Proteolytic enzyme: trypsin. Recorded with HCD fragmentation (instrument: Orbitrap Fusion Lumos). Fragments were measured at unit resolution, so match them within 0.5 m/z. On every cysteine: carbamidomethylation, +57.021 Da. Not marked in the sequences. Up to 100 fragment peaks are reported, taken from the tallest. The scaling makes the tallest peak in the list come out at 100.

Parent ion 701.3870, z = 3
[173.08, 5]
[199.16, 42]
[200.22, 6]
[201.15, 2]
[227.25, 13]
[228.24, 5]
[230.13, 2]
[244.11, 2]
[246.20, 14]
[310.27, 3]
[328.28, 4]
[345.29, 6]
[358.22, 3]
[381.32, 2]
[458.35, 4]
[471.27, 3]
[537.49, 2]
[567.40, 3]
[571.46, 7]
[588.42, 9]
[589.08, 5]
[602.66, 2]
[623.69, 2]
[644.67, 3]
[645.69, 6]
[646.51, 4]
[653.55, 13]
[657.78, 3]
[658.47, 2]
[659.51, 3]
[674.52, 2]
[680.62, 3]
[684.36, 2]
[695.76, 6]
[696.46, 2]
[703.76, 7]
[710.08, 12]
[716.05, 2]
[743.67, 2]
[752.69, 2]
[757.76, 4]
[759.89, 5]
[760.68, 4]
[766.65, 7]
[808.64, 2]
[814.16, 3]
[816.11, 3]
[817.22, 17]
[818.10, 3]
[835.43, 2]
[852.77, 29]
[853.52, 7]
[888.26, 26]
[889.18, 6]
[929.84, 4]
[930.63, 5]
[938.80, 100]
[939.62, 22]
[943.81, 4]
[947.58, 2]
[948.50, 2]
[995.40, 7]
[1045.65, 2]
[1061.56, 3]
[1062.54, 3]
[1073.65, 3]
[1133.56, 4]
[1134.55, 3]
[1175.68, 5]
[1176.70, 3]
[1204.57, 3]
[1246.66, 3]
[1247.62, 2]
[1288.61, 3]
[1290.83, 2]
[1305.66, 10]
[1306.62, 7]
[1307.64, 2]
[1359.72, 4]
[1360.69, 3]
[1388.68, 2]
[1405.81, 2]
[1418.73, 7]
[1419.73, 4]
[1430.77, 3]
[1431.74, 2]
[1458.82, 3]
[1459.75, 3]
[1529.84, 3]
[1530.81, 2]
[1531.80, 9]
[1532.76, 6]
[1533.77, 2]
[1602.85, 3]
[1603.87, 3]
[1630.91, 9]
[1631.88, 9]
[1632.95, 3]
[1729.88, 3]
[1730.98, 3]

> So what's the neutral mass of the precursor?
It is 2101.139 Da, since (m/z − 1.00728) × 3 gives that value.

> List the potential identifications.
LITAANLDDFREGDILVVK
Assignment confidence: 99%

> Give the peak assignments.
199.16 a2; 227.25 b2; 246.20 y2; 310.27 b3-H2O; 345.29 y3; 458.35 y4; 567.40 b6-NH3; 571.46 y5; 588.42 y10 2+; 759.89 y13 2+; 766.65 b14 2+; 817.22 y14 2+; 852.77 y15 2+; 888.26 y16 2+; 938.80 y17 2+; 1175.68 y10; 1176.70 y10 isotope; 1290.83 y11; 1359.72 b12; 1360.69 b12 isotope; 1405.81 y12; 1531.80 b14; 1532.76 b14 isotope